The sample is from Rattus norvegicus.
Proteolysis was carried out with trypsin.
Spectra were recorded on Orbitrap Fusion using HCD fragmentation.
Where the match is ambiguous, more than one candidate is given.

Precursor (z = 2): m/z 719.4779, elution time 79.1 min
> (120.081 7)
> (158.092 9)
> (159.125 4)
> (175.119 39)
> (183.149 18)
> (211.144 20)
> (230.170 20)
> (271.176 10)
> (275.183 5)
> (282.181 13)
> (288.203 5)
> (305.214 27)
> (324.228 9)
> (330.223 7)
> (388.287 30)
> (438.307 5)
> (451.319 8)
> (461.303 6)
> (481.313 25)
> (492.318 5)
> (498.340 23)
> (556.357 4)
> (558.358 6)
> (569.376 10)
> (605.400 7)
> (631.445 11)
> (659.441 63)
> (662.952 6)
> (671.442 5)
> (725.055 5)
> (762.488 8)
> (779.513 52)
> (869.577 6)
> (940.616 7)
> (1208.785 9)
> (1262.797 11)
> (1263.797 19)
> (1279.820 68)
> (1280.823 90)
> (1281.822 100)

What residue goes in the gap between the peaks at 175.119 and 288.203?
They sit 113.084 apart, and that matches leucine or isoleucine (L/I) (residue mass 113.084).

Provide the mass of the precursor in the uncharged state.
Using (m/z − 1.00728) × 2, the mass is 1436.941 Da.

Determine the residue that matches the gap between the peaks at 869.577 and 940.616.
The difference is 71.039, which corresponds to alanine (A), residue mass 71.037.

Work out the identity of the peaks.
  175.119 y1 +R
  288.203 y2 +L
  498.340 y4 +PL
  569.376 y5 +A
  779.513 y7 +PL
  662.952 y9(2+) +LK(tmtpro)
  659.441 b3 +(ac)-ALK(tmtpro)
  869.577 b5 +PL
  940.616 b6 +A
  158.092 y1-17
  271.176 y2-17
  481.313 y4-17
  762.488 y7-17
  631.445 a3
  282.181 int PLA
  324.228 int PLL
  492.318 int PLAPL
  605.400 int PLAPLL
  305.214 cleaved tag

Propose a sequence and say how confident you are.
  (ac)-ALK(tmtpro)PLAPLLR: 99%